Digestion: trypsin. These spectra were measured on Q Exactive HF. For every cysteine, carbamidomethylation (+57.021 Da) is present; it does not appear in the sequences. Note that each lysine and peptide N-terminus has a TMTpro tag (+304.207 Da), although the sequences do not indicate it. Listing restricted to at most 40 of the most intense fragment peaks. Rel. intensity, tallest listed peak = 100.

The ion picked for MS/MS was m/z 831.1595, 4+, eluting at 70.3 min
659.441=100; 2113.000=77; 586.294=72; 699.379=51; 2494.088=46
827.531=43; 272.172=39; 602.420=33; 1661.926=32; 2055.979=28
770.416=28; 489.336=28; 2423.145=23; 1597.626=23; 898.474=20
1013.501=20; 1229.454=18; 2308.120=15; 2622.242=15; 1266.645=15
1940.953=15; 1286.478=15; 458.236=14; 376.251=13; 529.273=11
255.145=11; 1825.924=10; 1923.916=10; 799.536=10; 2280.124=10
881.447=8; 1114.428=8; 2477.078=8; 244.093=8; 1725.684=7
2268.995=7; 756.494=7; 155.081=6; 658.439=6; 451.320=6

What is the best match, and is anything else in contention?
ALLGPAPEDDDERAADDGPVDQALGAGEPR
ID confidence: confident, 99%

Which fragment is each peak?
272.17 (y2); 458.24 (y4); 529.27 (y5); 586.29 (y6); 699.38 (y7); 770.42 (y8); 898.47 (y9); 1013.50 (y10); 1266.65 (y13); 1923.92 (y19); 2269.00 (y22); 376.25 (b1); 489.34 (b2); 602.42 (b3); 659.44 (b4); 756.49 (b5); 827.53 (b6); 1825.92 (b15); 1940.95 (b16); 2055.98 (b17); 2113.00 (b18); 255.15 (y2-NH3); 881.45 (y9-NH3); 2477.08 (y24-H2O); 799.54 (a6); 155.08 (int GP); 244.09 (int DQ)

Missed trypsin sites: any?
missed=1; after R13.

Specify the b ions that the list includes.
b1, b2, b3, b4, b5, b6, b15, b16, b17 and b18.